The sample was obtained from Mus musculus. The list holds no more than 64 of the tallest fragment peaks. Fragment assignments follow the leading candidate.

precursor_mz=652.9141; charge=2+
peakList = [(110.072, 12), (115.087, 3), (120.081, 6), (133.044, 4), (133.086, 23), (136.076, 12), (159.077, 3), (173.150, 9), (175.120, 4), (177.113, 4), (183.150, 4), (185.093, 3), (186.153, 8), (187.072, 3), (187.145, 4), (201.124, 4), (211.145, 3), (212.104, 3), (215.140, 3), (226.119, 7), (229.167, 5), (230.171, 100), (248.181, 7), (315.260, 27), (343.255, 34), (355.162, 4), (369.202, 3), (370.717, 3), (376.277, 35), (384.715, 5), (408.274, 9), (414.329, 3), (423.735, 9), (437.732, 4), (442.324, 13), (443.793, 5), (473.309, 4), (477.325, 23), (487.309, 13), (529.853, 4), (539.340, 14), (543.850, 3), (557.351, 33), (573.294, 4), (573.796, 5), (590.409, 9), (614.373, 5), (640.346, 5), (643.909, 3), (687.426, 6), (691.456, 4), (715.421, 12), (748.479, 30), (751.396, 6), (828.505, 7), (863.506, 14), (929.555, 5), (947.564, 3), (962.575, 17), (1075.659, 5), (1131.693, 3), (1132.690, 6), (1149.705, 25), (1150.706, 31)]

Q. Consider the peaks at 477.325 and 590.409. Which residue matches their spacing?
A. Between the peaks lies a gap of 113.084, matching leucine or isoleucine (L/I), for which the residue mass is 113.084.

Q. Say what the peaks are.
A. whole tag at 230.171 | y1 at 376.277 | b1 at 343.255 | b3 at 557.351 | y5 at 748.479 | a1 at 315.260 | y2 at 477.325 | y7 at 962.575 | y6 at 863.506 | b3-H2O at 539.340 | b2 at 442.324 | b5 at 715.421 | y3 at 590.409 | b6 at 828.505 | a5 at 687.426 | b4 at 614.373 | b7 at 929.555 | y4 at 691.456 | internal TL-CO at 187.145 | internal GT at 159.077 | a2 at 414.329 | internal TL at 215.140 | p-H2O^2 at 643.909

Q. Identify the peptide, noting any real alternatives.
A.
  (+229.16)-IVN(+0.98)GTLTK(+229.16): 0.99

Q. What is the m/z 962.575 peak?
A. m/z 962.575 is labelled y7, which refers to the last 7 residues (VNGTLTK), charge 1+.

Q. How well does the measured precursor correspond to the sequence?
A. The computed m/z is 652.9131; the error is therefore +1.5 ppm.

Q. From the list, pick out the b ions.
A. b1, b2, b3, b4, b5, b6 and b7.